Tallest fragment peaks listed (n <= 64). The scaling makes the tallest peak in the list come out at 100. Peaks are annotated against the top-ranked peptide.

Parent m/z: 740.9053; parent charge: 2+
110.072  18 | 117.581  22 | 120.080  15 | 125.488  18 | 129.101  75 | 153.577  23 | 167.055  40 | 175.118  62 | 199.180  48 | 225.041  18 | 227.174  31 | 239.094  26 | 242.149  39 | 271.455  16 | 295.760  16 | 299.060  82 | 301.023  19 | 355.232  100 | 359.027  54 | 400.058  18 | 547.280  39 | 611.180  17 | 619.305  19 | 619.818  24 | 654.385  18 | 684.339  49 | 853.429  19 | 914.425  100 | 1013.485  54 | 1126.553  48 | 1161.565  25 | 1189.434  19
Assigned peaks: 355.232 b3+; 914.425 y8+; 175.118 y1+; 1013.485 y9+; 684.339 y6+; 199.180 a2+; 242.149 LQ internal; 547.280 y5+; 227.174 b2+; 619.305 y11-NH3++; 110.072 immonium H
Peptide: LLQLVTEHGSIDR
ID confidence: 0.99
Alternative assignments: nothing close
Mods: none
Formula: C64H109N19O21
Calculated mass: 1479.8045 Da
Error: -5.7 ppm
Matched intensity: 48%
Bonds covered: 7 of 12
Protein match: MEKHLA domain-containing protein (NITMOv2_4814, A0A0K2GKM4)
Species: Nitrospira moscoviensis
Observed mass: 1479.796 Da
Residues the ladder does not order: T6-E7, G9-D12

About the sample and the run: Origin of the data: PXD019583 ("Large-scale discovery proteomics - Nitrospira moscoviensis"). Species sampled: Nitrospira moscoviensis. The enzyme used for digestion was trypsin. Acquired on Q Exactive.